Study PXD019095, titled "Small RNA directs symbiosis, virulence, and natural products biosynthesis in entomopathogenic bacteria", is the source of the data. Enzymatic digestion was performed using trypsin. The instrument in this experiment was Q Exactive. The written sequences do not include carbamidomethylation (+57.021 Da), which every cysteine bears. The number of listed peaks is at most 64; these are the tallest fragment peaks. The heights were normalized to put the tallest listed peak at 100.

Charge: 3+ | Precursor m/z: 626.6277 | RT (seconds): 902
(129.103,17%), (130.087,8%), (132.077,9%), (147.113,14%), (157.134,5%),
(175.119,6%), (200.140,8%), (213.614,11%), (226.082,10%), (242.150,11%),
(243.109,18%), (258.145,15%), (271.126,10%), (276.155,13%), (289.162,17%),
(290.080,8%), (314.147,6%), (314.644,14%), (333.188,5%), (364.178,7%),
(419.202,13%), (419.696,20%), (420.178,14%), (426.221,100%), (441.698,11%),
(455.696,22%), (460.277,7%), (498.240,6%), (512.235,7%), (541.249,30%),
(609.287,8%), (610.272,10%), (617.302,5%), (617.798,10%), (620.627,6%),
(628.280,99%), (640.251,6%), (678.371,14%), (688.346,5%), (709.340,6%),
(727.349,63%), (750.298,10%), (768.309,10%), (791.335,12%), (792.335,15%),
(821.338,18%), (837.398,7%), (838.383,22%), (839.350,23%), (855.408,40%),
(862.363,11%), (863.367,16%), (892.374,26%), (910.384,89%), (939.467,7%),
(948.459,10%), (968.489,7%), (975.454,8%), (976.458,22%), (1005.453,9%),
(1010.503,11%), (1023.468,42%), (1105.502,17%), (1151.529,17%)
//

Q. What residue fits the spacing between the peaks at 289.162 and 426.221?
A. Gap of 137.059 observed, consistent with residue mass 137.059 for histidine (H).

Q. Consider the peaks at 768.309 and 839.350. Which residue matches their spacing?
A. The gap is 71.041, which matches alanine (A), residue mass 71.037.

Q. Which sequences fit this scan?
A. ECVNHGAAAIQVSN[Deamidated]HGGR
Est. probability: 99%

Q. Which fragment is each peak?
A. 175.119 is y1, 213.614 is y4++, 242.150 is internal-IQ, 271.126 is y5++, 289.162 is y3, 290.080 is b2, 314.644 is y6++, 364.178 is y7++, 419.202 is y8-H2O++, 419.696 is y8-NH3++, 420.178 is b8++, 426.221 is y4, 455.696 is b9++, 512.235 is b10++, 541.249 is y5, 610.272 is y6-H2O, 620.627 is p-H2O+++, 628.280 is y6, 640.251 is b5, 688.346 is y14++, 709.340 is y7-H2O, 727.349 is y7, 750.298 is b7-H2O, 768.309 is b7, 821.338 is b8-H2O, 837.398 is y8-H2O, 838.383 is y8-NH3, 839.350 is b8, 855.408 is y8, 892.374 is b9-H2O, 910.384 is b9, 968.489 is y9, 1005.453 is b10-H2O, 1023.468 is b10, 1151.529 is b11